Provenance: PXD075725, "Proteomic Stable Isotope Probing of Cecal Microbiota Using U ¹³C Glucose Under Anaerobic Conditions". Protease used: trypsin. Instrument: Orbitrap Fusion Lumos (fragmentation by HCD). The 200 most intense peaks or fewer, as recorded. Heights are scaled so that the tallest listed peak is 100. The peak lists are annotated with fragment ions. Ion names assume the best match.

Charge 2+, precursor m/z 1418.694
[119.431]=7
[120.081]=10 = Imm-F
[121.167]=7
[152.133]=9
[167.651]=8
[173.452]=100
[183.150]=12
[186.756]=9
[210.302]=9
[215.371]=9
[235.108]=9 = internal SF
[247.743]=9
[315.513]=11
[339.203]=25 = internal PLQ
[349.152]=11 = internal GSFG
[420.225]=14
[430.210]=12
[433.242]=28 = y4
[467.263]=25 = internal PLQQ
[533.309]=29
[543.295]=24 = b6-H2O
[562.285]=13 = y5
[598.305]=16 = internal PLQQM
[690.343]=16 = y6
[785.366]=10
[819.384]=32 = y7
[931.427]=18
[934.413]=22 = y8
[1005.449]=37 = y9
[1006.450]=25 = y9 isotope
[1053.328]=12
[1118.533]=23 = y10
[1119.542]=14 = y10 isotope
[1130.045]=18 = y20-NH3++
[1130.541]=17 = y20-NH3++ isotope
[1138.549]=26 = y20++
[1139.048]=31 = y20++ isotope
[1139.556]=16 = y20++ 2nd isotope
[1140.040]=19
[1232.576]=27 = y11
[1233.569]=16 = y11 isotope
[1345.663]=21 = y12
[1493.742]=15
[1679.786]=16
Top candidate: LGSFGVPLQQMGEFLNLADEQEGQTK - 0.90
Modified residues: none; Chemical formula: C124H194N32O42S; Theoretical neutral mass: 2835.3749 Da; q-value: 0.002; Precursor neutral mass: 2835.373 Da; Stretches of unproven order: L1-V6, P7-F14, G23-K26